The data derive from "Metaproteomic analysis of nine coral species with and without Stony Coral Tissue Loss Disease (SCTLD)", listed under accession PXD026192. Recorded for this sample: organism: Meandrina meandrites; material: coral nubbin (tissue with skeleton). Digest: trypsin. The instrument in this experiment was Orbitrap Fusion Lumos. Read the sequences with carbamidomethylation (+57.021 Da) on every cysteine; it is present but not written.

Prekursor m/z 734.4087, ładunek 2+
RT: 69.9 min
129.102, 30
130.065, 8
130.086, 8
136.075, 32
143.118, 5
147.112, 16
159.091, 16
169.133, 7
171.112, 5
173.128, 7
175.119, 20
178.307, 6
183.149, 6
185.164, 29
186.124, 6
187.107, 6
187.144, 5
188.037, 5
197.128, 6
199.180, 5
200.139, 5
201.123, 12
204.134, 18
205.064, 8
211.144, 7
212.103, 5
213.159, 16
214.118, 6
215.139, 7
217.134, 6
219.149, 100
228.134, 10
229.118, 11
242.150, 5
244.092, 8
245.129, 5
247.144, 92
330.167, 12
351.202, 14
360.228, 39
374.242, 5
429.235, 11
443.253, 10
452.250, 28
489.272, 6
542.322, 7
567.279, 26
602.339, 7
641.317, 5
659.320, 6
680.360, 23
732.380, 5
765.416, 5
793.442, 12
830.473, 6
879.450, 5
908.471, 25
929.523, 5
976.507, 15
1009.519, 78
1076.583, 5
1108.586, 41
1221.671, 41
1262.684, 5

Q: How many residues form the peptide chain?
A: The peptide has 13 residues.

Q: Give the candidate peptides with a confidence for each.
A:
  FVLVTDILDTFGK (confidence 0.99)

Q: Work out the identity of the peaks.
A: a2 at 219.149, b2 at 247.144, y9 at 1009.519, y10 at 1108.586, y11 at 1221.671, b3 at 360.228, y1-18 at 129.102, int(VL-28) at 185.164, y4 at 452.250, y5 at 567.279, y8 at 908.471, y6 at 680.360, y2 at 204.134, y1 at 147.112, int(VL) at 213.159, y3 at 351.202, int(VT) at 201.123, y7 at 793.442, int(TDI) at 330.167, int(DI) at 229.118, int(LVTD) at 429.235, y1-17 at 130.086, int(VT-28) at 173.128, y11-18^2+ at 602.339, y2-17 at 187.107, y2-18 at 186.124

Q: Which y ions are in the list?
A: y1, y2, y3, y4, y5, y6, y7, y8, y9, y10 and y11.